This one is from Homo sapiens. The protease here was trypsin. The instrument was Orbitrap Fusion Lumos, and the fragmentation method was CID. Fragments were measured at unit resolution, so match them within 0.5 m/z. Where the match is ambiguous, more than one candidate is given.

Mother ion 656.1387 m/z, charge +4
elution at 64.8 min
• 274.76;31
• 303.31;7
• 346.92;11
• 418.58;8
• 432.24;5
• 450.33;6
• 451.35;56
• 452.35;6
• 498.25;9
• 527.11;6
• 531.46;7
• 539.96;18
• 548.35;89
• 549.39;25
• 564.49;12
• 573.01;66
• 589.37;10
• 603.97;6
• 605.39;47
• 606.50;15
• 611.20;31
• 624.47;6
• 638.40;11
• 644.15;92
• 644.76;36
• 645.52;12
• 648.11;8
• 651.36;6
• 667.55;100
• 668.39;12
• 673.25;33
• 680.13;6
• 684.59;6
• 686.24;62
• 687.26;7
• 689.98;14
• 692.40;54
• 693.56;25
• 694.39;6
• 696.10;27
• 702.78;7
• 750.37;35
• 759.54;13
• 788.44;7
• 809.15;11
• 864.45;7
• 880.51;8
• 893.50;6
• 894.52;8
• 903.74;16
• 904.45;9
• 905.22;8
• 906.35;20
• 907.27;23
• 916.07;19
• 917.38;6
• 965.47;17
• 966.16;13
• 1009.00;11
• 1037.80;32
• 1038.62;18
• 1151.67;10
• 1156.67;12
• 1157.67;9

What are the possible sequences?
[+304.2071]-APSLDIK[+304.2071]GPEVDVSGPK[+304.2071] (very strong)

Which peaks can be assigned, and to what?
274.76 -> y2(2+), 303.31 -> y3(2+), 346.92 -> y4(2+), 451.35 -> y1, 452.35 -> y1+i, 548.35 -> y2, 549.39 -> y2+i, 605.39 -> y3, 606.50 -> y3+i, 644.76 -> y10(2+), 667.55 -> b7(2+), 692.40 -> y4, 693.56 -> y4+i, 696.10 -> b8(2+), 788.44 -> b5, 809.15 -> b10(2+), 916.07 -> b12(2+), 965.47 -> b13(2+), 1009.00 -> b14(2+), 1037.80 -> b15(2+)

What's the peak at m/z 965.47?
Ion b13(2+) is the peak at m/z 965.47: the first 13 residues (APSLDIKGPEVDV), charge 2+.